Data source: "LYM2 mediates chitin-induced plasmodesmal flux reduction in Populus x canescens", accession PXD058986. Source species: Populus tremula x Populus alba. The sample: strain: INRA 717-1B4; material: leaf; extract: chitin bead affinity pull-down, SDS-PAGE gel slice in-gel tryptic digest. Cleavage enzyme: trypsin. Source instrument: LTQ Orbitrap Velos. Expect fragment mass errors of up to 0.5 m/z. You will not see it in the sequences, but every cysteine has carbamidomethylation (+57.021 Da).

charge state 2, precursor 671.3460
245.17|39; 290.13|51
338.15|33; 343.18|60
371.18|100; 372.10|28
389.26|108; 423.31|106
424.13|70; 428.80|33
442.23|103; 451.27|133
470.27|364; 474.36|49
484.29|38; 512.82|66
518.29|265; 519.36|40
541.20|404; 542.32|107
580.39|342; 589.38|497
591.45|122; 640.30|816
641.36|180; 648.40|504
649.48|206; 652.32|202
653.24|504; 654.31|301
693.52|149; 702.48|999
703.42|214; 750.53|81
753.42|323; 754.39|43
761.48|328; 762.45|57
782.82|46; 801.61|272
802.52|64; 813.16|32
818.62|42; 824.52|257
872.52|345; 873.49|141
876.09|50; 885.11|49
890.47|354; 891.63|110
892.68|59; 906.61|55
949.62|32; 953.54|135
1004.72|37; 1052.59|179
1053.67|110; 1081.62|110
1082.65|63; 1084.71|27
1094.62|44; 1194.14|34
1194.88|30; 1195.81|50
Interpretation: CN(-nh3)LVAVIAEVDR (0.90)
Error: +1.2 ppm; Explained intensity: 59%; Bonds covered: 10 of 11
What each peak is: 290.13 y2; 343.18 a3; 371.18 b3; 372.10 b3 iso1; 389.26 y3; 442.23 a4; 470.27 b4; 518.29 y4; 519.36 y4 iso1; 541.20 b5; 542.32 b5 iso1; 589.38 y5; 591.45 y11^2; 640.30 b6; 641.36 b6 iso1; 702.48 y6; 703.42 y6 iso1; 753.42 b7; 754.39 b7 iso1; 801.61 y7; 802.52 y7 iso1; 824.52 b8; 872.52 y8; 873.49 y8 iso1; 953.54 b9; 1052.59 b10; 1053.67 b10 iso1; 1084.71 y10